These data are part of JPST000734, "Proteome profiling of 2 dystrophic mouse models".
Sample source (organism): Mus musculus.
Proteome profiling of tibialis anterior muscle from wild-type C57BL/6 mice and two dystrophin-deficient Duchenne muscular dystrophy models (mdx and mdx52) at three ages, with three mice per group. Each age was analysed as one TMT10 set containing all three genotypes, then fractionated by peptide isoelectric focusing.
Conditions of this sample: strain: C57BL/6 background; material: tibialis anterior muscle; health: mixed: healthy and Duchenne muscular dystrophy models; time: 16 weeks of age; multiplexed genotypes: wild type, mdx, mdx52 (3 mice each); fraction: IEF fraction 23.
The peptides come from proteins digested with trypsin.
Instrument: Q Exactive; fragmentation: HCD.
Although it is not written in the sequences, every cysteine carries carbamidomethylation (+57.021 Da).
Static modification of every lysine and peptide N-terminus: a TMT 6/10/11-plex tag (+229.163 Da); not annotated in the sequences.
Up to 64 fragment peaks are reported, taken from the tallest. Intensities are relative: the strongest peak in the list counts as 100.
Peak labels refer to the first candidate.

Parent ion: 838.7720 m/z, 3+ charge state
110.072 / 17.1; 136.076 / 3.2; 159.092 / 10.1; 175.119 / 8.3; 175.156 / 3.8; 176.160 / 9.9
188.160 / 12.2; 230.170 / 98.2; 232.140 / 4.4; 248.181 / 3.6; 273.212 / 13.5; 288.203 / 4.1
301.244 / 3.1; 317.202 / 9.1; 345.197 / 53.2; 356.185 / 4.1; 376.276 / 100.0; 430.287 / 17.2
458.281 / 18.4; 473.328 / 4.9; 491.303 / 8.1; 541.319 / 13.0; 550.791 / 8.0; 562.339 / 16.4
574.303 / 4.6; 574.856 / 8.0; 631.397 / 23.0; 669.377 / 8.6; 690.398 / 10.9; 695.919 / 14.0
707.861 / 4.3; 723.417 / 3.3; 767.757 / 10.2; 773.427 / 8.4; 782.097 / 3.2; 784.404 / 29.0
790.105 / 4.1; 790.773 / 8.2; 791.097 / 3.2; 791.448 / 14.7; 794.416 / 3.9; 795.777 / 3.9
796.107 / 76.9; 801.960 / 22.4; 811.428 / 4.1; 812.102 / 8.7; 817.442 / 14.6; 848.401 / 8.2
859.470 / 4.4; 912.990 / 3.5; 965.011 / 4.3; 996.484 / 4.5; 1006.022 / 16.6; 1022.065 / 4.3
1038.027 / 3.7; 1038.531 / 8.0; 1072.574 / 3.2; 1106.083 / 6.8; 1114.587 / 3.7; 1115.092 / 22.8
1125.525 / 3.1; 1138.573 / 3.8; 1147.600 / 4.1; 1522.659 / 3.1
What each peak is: y1 +K = 376.276, y2 +D = 491.303, y3 +A = 562.339, y4 +Q = 690.398, y5 +T = 791.448, y6(2+) +K = 574.856, y7(2+) +L = 631.397, y8(2+) +E = 695.919, b1 +D = 345.197, b2 +L = 458.281, b5 +M(ox)QD = 848.401, b3-CH4SO = 541.319, b4-CH4SO = 669.377, b5-CH4SO = 784.404, a1 = 317.202, a2 = 430.287, prec-CH4SO(3+) = 817.442, intact tag = 230.170
First choice: DLM(ox)QDM(ox)EELKTQADK [high]
Formula: C97[13C]12H183N22[15N]3O37S2
Calculated monoisotopic mass: 2513.2962 Da
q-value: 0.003
Organism: Mus musculus
Neutral mass: 2513.294 Da